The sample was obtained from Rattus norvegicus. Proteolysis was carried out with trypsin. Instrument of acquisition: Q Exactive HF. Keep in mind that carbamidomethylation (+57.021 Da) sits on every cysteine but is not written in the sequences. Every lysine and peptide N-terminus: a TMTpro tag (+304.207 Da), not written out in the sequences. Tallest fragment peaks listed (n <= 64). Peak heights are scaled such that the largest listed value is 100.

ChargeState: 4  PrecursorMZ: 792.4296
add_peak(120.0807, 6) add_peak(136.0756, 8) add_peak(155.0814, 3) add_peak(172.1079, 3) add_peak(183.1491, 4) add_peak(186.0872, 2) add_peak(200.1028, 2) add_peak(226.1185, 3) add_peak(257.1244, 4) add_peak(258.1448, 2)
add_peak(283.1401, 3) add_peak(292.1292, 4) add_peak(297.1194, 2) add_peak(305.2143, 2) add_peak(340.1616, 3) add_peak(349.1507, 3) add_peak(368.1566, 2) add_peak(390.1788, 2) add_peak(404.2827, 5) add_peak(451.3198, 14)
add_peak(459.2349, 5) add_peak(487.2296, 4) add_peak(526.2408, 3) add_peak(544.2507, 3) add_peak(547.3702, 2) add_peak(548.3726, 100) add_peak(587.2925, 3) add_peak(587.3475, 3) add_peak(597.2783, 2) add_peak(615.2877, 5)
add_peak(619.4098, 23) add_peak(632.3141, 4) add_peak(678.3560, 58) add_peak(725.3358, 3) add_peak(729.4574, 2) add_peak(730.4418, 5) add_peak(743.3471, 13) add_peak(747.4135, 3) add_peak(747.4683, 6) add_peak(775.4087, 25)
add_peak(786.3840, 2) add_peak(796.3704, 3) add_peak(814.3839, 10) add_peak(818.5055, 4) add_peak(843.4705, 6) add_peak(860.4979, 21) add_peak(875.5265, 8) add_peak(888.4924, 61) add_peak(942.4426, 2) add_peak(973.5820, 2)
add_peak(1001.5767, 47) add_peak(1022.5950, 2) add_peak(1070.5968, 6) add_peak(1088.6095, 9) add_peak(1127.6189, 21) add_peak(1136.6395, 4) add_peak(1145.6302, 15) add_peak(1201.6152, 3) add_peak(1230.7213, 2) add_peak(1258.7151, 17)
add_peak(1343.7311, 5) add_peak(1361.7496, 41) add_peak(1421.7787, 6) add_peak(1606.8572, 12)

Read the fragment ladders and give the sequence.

For precursor m/z 792.4296 and charge 4+: neutral mass 3165.689 Da.

Here is the y series, read from the C-terminus and starting from water plus a proton (19.018):
y1 451.3198: +432.3020 = K(+304.21)
y2 548.3726: +97.0528 = P
y3 619.4098: +71.0372 = A
y4 747.4683: +128.0585 = Q
y5 818.5055: +71.0372 = A
y6 875.5265: +57.0210 = G
y7 1022.5950: +147.0685 = F
y 1136.6395: +114.0445 = perhaps N, or G + G
y 1361.7496: +225.1101 = tentatively P + Q, order unknown
From the last y ion to the whole peptide (MH+): 1804.95 = residues left unassigned

b series from the N-terminal end, starting value H+ (1.007):
b1 404.2827: +403.2754 = V with the terminal +304.21
b3 678.3560: +274.0733 = tentatively C(+57.02) + N, order unknown
b4 775.4087: +97.0527 = P
b5 888.4924: +113.0837 = L/I
b6 1001.5767: +113.0843 = L/I
b7 1088.6095: +87.0328 = S
b8 1145.6302: +57.0207 = G
b9 1258.7151: +113.0849 = L/I
b10 1421.7787: +163.0636 = Y
b12 1606.8572: +185.0785 = tentatively A + N, or G + Q, order unknown

The complement of y 1361.7496 lies 199.10 from b 1606.8572: tentatively A + Q, order unknown

That gives V<gap 274.0733>PLLSGLY<gap 185.0785><gap 199.10><gap 225.1101><gap 114.0445>FGAQAPK; these steps do not settle the rest. I and L are not distinguished.

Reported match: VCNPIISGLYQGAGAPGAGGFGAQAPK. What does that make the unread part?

C(+57.02)N weighs 274.074, for the gap of 274.0733.
QG weighs 185.080, for the gap of 185.0785.
AGA weighs 199.096, for the gap of 199.10.
PGA weighs 225.111, for the gap of 225.1101.
GG weighs 114.043, for the gap of 114.0445.
The whole peptide comes to 3165.689 Da, against 3165.689 measured.

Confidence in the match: very high, 99%
Explained peaks: 120.0807 (imm(F)) | 136.0756 (imm(Y)) | 155.0814 (internal PG) | 172.1079 (internal AQ-CO) | 186.0872 (internal QG) | 200.1028 (internal AQ) | 226.1185 (internal GAP) | 257.1244 (internal QGA) | 258.1448 (internal ISG) | 283.1401 (internal GAPG) | 292.1292 (internal YQ) | 305.2143 (cleaved tag) | 340.1616 (internal PGAGG) | 349.1507 (internal YQG) | 404.2827 (b1) | 451.3198 (y1) | 487.2296 (internal PGAGGF) | 548.3726 (y2) | 619.4098 (y3) | 678.3560 (b3) | 729.4574 (y4-H2O) | 730.4418 (y4-NH3) | 747.4135 (a4) | 747.4683 (y4) | 775.4087 (b4) | 818.5055 (y5) | 860.4979 (a5) | 875.5265 (y6) | 888.4924 (b5) | 973.5820 (a6) | 1001.5767 (b6) | 1022.5950 (y7) | 1070.5968 (b7-H2O) | 1088.6095 (b7) | 1127.6189 (b8-H2O) | 1136.6395 (y9) | 1145.6302 (b8) | 1230.7213 (a9) | 1258.7151 (b9) | 1361.7496 (y12) | 1421.7787 (b10) | 1606.8572 (b12)